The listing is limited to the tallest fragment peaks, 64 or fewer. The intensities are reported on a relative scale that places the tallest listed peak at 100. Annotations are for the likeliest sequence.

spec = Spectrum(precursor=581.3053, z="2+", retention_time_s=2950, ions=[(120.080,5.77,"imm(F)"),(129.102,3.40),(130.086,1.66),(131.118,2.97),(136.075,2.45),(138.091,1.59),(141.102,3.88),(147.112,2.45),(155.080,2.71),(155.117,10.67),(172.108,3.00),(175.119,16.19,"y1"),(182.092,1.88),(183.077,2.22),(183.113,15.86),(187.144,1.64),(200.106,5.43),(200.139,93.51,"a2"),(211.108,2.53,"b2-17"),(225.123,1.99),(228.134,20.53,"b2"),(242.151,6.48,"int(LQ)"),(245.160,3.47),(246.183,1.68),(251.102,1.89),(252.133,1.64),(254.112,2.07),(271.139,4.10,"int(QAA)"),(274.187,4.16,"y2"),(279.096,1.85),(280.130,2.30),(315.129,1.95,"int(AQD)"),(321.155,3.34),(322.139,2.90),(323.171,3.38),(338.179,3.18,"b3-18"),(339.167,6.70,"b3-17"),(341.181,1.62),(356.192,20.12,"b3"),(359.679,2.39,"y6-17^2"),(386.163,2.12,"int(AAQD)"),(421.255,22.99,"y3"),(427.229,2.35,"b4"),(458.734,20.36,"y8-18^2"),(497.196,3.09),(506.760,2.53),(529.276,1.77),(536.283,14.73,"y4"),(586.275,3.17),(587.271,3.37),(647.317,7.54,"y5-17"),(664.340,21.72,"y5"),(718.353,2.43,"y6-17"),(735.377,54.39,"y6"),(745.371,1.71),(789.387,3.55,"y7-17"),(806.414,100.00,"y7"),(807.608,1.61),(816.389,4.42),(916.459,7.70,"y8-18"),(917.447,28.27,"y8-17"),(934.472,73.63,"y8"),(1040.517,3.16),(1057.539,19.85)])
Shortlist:
  NLQAAQDFVR (99%)
Modified residues: none
Calculated monoisotopic mass: 1160.5938 Da
Precursor mass error: +1.9 ppm
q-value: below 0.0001
Protein match: Inter-alpha-trypsin inhibitor heavy chain H1 (ITIH1, P19827)
Residues: 351-360
Species: Homo sapiens
Precursor neutral mass: 1160.596 Da
Cleavage: one end was not made by the enzyme

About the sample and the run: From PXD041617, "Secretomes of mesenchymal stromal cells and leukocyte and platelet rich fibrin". Material from Homo sapiens was analysed. Sample details: material: L-PRF conditioned medium; extract: conditioned medium, 3 kDa ultrafiltration. Digest: trypsin. Measured on LTQ Orbitrap Elite (HCD).